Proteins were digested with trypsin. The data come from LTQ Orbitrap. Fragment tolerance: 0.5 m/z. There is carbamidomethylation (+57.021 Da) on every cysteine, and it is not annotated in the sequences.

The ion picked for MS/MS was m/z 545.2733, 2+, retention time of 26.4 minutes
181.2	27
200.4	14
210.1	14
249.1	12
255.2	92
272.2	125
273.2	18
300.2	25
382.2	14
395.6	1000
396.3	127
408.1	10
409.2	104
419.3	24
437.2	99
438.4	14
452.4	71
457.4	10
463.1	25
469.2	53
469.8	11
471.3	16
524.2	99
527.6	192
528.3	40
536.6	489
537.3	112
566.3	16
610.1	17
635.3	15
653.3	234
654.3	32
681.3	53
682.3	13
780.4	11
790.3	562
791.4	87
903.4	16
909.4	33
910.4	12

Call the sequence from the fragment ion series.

The precursor appears at m/z 545.2733 with charge 2+; its neutral mass is 1088.532 Da.

y-ion series, C-terminus onward, starting at 19.018 (water plus a proton):
y? 181.2: +162.2 = unidentified residues
y? 524.2: +343.0 = unidentified residues
y? 653.3: +129.1 = E
y? 790.3: +137.0 = H
Intact peptide (MH+) less the final y ion: 299.2 = maybe L/I + W; order not shown

b ions read from the N-terminal end; the starting point is a proton (1.007):
b2 300.2: +299.2 = maybe L/I + W; order not shown
b3 437.2: +137.0 = H
b5 681.3: +244.1 = maybe D + E, or F + P, or L/I + M, or M(+15.99) + P; order not shown
b6 780.4: +99.1 = V
b7 909.4: +129.0 = E
How far from the last b ion to MH+ minus water? 162.1 = unidentified residues

Across the two ladders, b 681.3 to the complement of y 524.2: 115.0 = D

These singly charged ions give only part of the sequence: [299.2 Da]HEDVE[162.2 Da].

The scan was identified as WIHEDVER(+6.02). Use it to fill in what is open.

Gap 299.2 -> WI (299.163)
Gap 162.2 -> R(+6.02) (162.121)
Calculated mass 1088.535 Da; observed 1088.532 Da.

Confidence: 0.99
Fragment assignments: y1 (181.2); a2 (272.2); b2 (300.2); y6++ (395.6); y3 or a3 (409.2); b3-H2O (419.3); b3 (437.2); b3 iso1 (438.4); y7++ (452.4); y4 (524.2); prec-H2O++ (536.6); y5 (653.3); y5 iso1 (654.3); b5 (681.3); b5 iso1 (682.3); b6 (780.4); y6 (790.3); y6 iso1 (791.4); b7 (909.4); b7 iso1 (910.4)